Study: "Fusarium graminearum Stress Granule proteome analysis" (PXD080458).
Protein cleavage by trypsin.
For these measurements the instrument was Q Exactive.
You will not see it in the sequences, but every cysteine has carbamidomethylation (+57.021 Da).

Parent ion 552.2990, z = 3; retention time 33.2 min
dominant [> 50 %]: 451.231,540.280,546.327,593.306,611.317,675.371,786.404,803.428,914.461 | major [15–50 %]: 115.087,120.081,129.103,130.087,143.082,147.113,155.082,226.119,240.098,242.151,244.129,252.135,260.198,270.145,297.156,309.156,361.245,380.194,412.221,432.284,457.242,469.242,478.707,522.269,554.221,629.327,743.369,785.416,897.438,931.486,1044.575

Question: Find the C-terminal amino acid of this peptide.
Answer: Lysine [K].

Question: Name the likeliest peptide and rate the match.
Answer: AAGPATAALQQENATLK - 99%

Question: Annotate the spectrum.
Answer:
- 803.428: y7
- 675.371: y6
- 914.461: y8-NH3
- 786.404: y7-NH3
- 611.317: b8
- 546.327: y5
- 451.231: b6-H2O
- 540.280: b7
- 593.306: b8-H2O
- 469.242: b6
- 147.113: y1
- 931.486: y8
- 522.269: b7-H2O
- 115.087: a2
- 143.082: b2
- 129.103: y1-H2O
- 226.119: int AGP
- 457.242: y8-H2O²⁺
- 260.198: y2
- 252.135: int PAT-H2O
- 155.082: int GP
- 361.245: y3
- 412.221: int PATAA
- 242.151: int LQ
- 297.156: b4
- 432.284: y4
- 130.087: y1-NH3
- 785.416: y7-H2O
- 270.145: int PAT
- 1044.575: y9
- 244.129: int ATA

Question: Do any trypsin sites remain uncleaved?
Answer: It has none.

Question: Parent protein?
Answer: End binding 1 protein (FUG_LOCUS103818, A0A1B0P444, Gibberella zeae), residues 155 to 171.